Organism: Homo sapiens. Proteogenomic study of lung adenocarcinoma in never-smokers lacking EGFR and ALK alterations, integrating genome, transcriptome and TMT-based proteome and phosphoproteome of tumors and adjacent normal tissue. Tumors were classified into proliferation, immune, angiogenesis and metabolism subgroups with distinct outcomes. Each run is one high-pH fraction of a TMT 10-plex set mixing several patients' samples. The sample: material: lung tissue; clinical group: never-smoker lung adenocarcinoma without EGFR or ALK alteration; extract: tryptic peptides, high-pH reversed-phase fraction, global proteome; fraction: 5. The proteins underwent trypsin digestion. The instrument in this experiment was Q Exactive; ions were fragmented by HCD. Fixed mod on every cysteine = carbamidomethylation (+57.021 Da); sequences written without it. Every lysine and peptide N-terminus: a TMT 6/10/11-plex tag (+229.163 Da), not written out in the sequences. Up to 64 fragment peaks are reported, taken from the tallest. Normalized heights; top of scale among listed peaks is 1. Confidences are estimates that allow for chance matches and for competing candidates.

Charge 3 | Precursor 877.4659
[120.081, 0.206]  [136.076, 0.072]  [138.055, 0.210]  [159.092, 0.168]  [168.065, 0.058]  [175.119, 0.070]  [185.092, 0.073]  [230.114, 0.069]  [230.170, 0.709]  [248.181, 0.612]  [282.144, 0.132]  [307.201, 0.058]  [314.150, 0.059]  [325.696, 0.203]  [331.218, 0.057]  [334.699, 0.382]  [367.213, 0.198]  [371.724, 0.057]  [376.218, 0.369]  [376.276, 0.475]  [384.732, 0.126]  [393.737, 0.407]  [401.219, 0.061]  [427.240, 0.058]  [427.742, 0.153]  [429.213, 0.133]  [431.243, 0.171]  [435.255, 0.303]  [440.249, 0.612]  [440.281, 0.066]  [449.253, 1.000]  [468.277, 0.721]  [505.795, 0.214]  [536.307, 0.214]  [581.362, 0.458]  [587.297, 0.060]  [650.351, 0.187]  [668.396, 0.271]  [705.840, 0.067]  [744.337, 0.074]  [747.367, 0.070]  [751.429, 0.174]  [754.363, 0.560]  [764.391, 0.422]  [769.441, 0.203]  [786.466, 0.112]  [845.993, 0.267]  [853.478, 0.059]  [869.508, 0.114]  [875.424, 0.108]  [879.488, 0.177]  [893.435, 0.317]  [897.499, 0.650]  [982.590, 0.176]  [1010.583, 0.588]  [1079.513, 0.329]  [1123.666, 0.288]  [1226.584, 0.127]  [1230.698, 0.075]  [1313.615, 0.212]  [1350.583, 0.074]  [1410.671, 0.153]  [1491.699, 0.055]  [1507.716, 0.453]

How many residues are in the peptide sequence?
A total of 18 residues.

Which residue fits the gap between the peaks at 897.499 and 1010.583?
A difference of 113.084 is observed; it matches leucine or isoleucine (L/I), residue mass 113.084.

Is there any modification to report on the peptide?
No, there is none to report.

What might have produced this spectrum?
THLSTQLLPPSFWENNCK
ID confidence: confident, 99%

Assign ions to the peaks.
120.081 -> immonium F | 159.092 -> immonium W | 185.092 -> int(PS) | 230.114 -> int(TQ) | 230.170 -> intact tag | 282.144 -> int(PPS) | 325.696 -> b4-H2O++ | 331.218 -> b1 | 334.699 -> b4++ | 376.218 -> b5-H2O++ | 376.276 -> y1 | 429.213 -> int(PPSF) | 440.249 -> b6-H2O++ | 440.281 -> a2 | 449.253 -> b6++ | 468.277 -> b2 | 505.795 -> b7++ | 536.307 -> y2 | 581.362 -> b3 | 650.351 -> y3 | 668.396 -> b4 | 705.840 -> y9++ | 744.337 -> int(PPSFWE) | 747.367 -> y4-NH3 | 751.429 -> b5-H2O | 754.363 -> y10++ | 764.391 -> y4 | 769.441 -> b5 | 869.508 -> a6 | 875.424 -> y5-H2O | 879.488 -> b6-H2O | 893.435 -> y5 | 897.499 -> b6 | 982.590 -> a7 | 1010.583 -> b7 | 1079.513 -> y6 | 1123.666 -> b8 | 1226.584 -> y7 | 1313.615 -> y8 | 1410.671 -> y9 | 1507.716 -> y10

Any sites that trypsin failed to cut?
Missed sites: 0.

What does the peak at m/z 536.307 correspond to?
The ion y2 gives the peak at m/z 536.307; it corresponds to the last 2 residues (CK), charge 1+.

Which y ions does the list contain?
y1, y2, y3, y4, y5, y6, y7, y8, y9 and y10.